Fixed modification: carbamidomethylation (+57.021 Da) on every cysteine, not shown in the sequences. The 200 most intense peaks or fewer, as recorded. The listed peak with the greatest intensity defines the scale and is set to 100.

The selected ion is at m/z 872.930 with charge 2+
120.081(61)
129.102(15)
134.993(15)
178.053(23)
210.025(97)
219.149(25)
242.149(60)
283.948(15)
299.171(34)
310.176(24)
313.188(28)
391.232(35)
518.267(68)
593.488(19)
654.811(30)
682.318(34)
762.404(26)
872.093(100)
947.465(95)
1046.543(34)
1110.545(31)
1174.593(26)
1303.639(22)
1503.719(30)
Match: LQAEEQVNAMLGTANR
Reliability: 90%
Chemical formula: C71H121N23O26S
Organism: Caenorhabditis elegans
Residues whose order the peaks leave open: L1-Q2, N8-A9, M10-L11, G12-R16
Peaks accounted for: 947.465 = y9; 518.267 = y5; 242.149 = b2; 1046.543 = y10; 682.318 = b6-NH3; 1503.719 = y14; 313.188 = b3; 762.404 = y7; 1174.593 = y11; 1303.639 = y12

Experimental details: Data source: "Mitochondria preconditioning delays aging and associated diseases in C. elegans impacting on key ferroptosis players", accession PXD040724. Species: Caenorhabditis elegans. Sample conditions: material: whole worms; extract: tryptic digest of worm lysate. The proteins had been digested by trypsin. Instrument used: Q Exactive.